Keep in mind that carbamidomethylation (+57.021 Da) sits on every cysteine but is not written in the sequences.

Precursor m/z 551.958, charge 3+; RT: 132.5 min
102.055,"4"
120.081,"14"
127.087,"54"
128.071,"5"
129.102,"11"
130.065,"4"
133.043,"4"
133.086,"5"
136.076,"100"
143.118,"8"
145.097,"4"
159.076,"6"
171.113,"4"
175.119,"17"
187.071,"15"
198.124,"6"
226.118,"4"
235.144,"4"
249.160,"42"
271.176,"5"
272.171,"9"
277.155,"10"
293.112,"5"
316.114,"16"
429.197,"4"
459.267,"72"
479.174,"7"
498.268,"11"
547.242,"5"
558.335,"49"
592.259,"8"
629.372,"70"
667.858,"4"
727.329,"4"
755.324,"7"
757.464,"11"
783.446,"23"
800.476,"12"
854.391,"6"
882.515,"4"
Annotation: 175.12 -> y1 | 459.27 -> y4 | 558.34 -> y5 | 629.37 -> y6 | 800.48 -> y7 | 277.16 -> b2 | 592.26 -> b5 | 755.32 -> b6 | 854.39 -> b7 | 271.18 -> y2-NH3 | 783.45 -> y7-NH3 | 882.52 -> y8-NH3 | 249.16 -> a2 | 727.33 -> a6 | 143.12 -> int. LG-CO | 159.08 -> int. GE-CO | 171.11 -> int. LG | 187.07 -> int. GE | 293.11 -> int. EY | 316.11 -> int. GEE | 429.20 -> int. LGEE | 479.17 -> int. GEEY | 102.06 -> immonium E | 136.08 -> immonium Y
Assignment: YLGEEYVK[+43.0058]AVGNLR (fairly high, 95%); or [+43.0058]-YLGEEYVKAVGNLR (very low, 5%)
The fragments leave the site open.
Modifications: carbamylation on K8
Calculated mass: 1652.8522 Da
Intensity explained: 76%
Species: Homo sapiens

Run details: The specimen is from Homo sapiens. Digestion was done with trypsin. Fragmentation: HCD.